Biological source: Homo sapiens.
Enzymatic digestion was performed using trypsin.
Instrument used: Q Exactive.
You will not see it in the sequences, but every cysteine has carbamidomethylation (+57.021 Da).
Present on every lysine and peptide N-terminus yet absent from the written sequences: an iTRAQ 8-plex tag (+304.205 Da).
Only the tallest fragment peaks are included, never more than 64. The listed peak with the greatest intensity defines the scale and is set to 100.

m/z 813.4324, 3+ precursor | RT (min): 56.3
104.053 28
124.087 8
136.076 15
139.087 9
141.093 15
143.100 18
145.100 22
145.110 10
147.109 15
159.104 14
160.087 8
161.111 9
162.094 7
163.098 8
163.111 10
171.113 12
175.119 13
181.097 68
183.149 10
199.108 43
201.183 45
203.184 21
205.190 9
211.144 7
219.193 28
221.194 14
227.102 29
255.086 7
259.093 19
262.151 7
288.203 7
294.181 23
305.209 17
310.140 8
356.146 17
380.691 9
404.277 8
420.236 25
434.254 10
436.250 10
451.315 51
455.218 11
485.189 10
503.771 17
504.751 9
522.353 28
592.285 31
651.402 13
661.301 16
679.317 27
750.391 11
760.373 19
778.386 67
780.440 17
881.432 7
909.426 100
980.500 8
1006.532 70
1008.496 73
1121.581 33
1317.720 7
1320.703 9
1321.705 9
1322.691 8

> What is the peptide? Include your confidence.
DGDSVMVLPTIPEEEAK
Probability correct: 99%

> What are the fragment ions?
M immonium (104.053); internal PT-28 (171.113); internal PT-18 (181.097); internal LP-28 (183.149); internal PT (199.108); internal LP (211.144); internal PE (227.102); internal EE (259.093); tag ion (305.209); internal PEE (356.146); b1 (420.236); y1 (451.315); internal PEEE (485.189); y6^2 (503.771); y2 (522.353); b3 (592.285); y3 (651.402); b4-18 (661.301); b4 (679.317); a5 (750.391); b5-18 (760.373); b5 (778.386); y4 (780.440); a6 (881.432); b6 (909.426); a7 (980.500); y6 (1006.532); b7 (1008.496); b8 (1121.581); y9 (1317.720)